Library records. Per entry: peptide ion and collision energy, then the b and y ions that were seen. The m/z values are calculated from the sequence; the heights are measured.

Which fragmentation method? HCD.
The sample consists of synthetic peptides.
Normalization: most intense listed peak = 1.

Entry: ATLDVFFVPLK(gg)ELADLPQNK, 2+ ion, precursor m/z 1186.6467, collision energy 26
261.156 0.02 = y(2)+
401.203 0.06 = b(4)+
486.267 0.29 = y(4)+
500.271 0.08 = b(5)+
599.351 0.16 = y(5)+
647.340 0.11 = b(6)+
714.378 0.05 = y(6)+
740.412 0.11 = y(12)++
785.415 0.05 = y(7)+
789.946 0.05 = y(13)++
794.408 0.20 = b(7)+
863.480 0.03 = y(14)++
893.477 0.25 = b(8)+
898.499 0.05 = y(8)+
937.015 0.07 = y(15)++
986.549 0.03 = y(16)++
1027.542 0.05 = y(9)+
1044.062 0.03 = y(17)++
1100.604 0.04 = y(18)++
1103.614 0.02 = b(10)+
1269.680 0.04 = y(10)+
1479.817 1.00 = y(12)+
1578.885 0.18 = y(13)+
1725.953 0.08 = y(14)+
1773.942 0.03 = b(15)+
1873.022 0.05 = y(15)+
1887.026 0.05 = b(16)+

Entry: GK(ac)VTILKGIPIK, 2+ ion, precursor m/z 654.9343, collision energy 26
147.113 0.30 = y(1)+
228.134 0.97 = b(2)+
260.197 0.04 = y(2)+
327.203 0.42 = b(3)+
357.250 0.94 = y(3)+
428.250 0.16 = b(4)+
470.334 0.04 = y(4)+
491.837 0.20 = y(9)++
525.340 0.12 = b(10)++
527.355 0.29 = y(5)+
541.371 0.38 = y(10)++
581.882 0.01 = b(11)++
626.424 0.21 = y(11)++
654.419 0.42 = b(6)+
768.534 0.46 = y(7)+
782.513 0.03 = b(7)+
839.535 0.10 = b(8)+
881.618 0.25 = y(8)+
952.619 0.79 = b(9)+
982.666 1.00 = y(9)+
1081.734 0.62 = y(10)+
1162.756 0.21 = b(11)+

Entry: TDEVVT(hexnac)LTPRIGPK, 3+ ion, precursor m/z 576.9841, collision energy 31
217.082 0.73 = b(2)+
244.166 0.05 = y(2)+
301.187 0.05 = y(3)+
346.124 1.00 = b(3)+
384.740 0.02 = y(7)++
414.271 0.02 = y(4)+
441.282 0.02 = y(8)++
445.193 0.69 = b(4)+
544.261 0.17 = b(5)+
570.372 0.02 = y(5)+
593.346 0.01 = y(9)++
642.880 0.03 = y(10)++
667.425 0.60 = y(6)+
692.414 0.02 = y(11)++
756.935 0.02 = y(12)++
768.473 0.66 = y(7)+
881.557 0.39 = y(8)+

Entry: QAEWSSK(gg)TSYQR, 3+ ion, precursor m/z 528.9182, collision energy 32
175.119 0.15 = y(1)+
200.103 0.06 = b(2)+
303.178 0.13 = y(2)+
329.146 0.06 = b(3)+
448.733 0.07 = y(6)++
466.241 0.29 = y(3)+
492.249 0.09 = y(7)++
535.765 0.06 = y(8)++
553.273 0.71 = y(4)+
654.321 1.00 = y(5)+
689.289 0.06 = b(6)+
693.326 0.02 = y(10)++
896.458 0.08 = y(6)+
983.490 0.08 = y(7)+
1070.522 0.09 = y(8)+

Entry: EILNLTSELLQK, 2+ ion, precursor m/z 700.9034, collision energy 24
147.113 0.12 = y(1)+
243.134 0.46 = b(2)+
275.171 0.14 = y(2)+
356.218 0.11 = b(3)+
388.255 0.13 = y(3)+
466.277 0.02 = y(8)++
470.261 0.16 = b(4)+
501.340 0.10 = y(4)+
523.298 0.03 = y(9)++
579.840 0.17 = y(10)++
583.345 0.16 = b(5)+
630.382 0.09 = y(5)+
636.382 0.01 = y(11)++
684.393 0.04 = b(6)+
717.414 0.42 = y(6)+
771.425 0.02 = b(7)+
818.462 1.00 = y(7)+
900.467 0.02 = b(8)+
931.546 0.37 = y(8)+
1013.551 0.03 = b(9)+
1045.589 0.52 = y(9)+
1126.635 0.03 = b(10)+
1158.673 0.41 = y(10)+
1254.694 0.01 = b(11)+

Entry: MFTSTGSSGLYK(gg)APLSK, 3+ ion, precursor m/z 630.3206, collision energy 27
147.113 0.15 = y(1)+
234.145 0.19 = y(2)+
279.116 0.50 = b(2)+
347.229 0.05 = y(3)+
380.164 0.15 = b(3)+
444.282 0.75 = y(4)+
460.764 0.21 = y(7)++
515.319 0.53 = y(5)+
517.306 0.05 = y(8)++
589.332 0.10 = y(10)++
661.359 0.16 = y(12)++
711.883 0.42 = y(13)++
755.399 0.55 = y(14)++
757.457 0.47 = y(6)+
805.923 1.00 = y(15)++
879.457 0.36 = y(16)++
920.520 0.58 = y(7)+
1033.604 0.08 = y(8)+
1090.625 0.22 = y(9)+
1177.658 0.19 = y(10)+
1264.690 0.06 = y(11)+
1321.711 0.09 = y(12)+